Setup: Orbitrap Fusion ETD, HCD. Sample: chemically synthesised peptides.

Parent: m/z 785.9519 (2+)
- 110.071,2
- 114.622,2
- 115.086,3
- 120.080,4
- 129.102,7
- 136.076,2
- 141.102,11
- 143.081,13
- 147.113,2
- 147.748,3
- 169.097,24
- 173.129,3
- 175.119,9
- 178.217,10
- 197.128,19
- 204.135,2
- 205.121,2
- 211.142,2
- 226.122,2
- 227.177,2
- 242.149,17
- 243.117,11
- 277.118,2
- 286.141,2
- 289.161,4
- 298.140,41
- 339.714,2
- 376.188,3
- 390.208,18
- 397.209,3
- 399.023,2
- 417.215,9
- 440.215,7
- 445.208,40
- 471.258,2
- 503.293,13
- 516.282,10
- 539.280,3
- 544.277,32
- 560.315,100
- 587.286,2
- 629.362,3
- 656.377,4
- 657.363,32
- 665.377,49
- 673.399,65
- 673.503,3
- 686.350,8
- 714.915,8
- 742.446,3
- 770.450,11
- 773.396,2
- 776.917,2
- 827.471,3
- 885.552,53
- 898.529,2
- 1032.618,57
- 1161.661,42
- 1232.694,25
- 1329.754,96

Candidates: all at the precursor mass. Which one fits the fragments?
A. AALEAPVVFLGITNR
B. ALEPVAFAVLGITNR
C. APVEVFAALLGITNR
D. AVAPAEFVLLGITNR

Answer: D

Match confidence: high
Other contenders: AAVPAEFVLLGITNR (very low)
Marked peaks (first sequence): {"y1": 175.119, "y2": 289.161, "y3": 390.208, "y4": 503.293, "y5": 560.315, "y6": 673.399, "y8": 885.552, "y9": 1032.618, "y10": 1161.661, "y11": 1232.694, "y12": 1329.754, "y12++": 665.377, "b3": 242.149, "b6": 539.280, "b7": 686.350, "y6-NH3": 656.377, "internal-AP-CO": 141.102, "internal-AP": 169.097, "internal-LL": 227.177, "internal-EF": 277.118, "internal-PAE": 298.140, "internal-EFV": 376.188, "internal-PAEF": 445.208, "internal-PAEFV": 544.277, "internal-PAEFVL": 657.363, "immonium F": 120.080}